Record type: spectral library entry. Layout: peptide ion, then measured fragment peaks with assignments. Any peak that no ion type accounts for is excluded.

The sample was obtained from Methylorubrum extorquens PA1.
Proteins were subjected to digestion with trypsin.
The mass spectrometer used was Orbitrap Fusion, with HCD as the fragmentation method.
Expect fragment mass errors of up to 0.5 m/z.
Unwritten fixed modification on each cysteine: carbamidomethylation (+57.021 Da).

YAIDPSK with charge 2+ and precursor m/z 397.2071
147.1   32 <y1>
207.1   70 <a2>
234.2   20 <y2>
235.1   19 <b2>
313.3   10 <y3-H2O>
331.1   100 <y3>
388.2   23 <parent-H2O(2+)>
446.2   11 <y4>
559.4   23 <y5>
630.4   16 <y6>
Probability: 0.99